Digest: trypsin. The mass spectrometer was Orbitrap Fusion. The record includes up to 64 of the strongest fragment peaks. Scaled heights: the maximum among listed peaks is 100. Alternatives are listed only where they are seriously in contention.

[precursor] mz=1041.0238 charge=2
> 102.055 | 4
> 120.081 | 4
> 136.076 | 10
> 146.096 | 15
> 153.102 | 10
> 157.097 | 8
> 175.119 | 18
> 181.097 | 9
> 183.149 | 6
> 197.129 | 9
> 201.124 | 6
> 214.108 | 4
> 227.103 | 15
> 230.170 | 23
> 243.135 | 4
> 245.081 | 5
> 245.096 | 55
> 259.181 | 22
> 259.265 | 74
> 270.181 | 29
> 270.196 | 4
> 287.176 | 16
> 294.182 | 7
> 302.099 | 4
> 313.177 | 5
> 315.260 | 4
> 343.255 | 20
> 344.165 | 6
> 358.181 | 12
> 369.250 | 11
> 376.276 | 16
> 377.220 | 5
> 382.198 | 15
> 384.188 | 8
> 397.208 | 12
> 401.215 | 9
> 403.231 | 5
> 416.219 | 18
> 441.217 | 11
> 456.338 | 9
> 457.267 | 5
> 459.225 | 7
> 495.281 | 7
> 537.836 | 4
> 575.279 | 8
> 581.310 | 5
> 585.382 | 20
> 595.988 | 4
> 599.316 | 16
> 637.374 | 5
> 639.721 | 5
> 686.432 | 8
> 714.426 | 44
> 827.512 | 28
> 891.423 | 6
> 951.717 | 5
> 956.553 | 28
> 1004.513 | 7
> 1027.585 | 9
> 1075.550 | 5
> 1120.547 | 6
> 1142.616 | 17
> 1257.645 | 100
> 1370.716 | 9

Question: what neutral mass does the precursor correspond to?
2080.033 Da, i.e. (m/z − 1.00728) × 2.

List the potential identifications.
[TMT6plex]-LLEELEADDIPM[Oxidation]LTAY (prob. 85%); other (prob. 15%)

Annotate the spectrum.
343.26 [b1] | 456.34 [b2] | 585.38 [b3] | 714.43 [b4] | 827.51 [b5] | 956.55 [b6] | 1027.59 [b7] | 1142.62 [b8] | 1257.65 [b9] | 315.26 [a1] | 686.43 [a4] | 302.10 [int(ADD)] | 358.18 [int(IPM[Oxidation])] | 459.23 [int(PM[Oxidation]LT)] | 102.06 [imm. E] | 136.08 [imm. Y] | 230.17 [whole tag]

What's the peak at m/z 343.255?
The peak at m/z 343.255 is b1: the first residue (L), charge 1+.

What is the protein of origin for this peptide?
GTPase HflX (hflX, P94478), residues 304 to 319.

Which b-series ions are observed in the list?
b1, b2, b3, b4, b5, b6, b7, b8 and b9.

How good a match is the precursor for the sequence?
The calculated m/z comes out at 1041.0317, for an error of -7.6 ppm.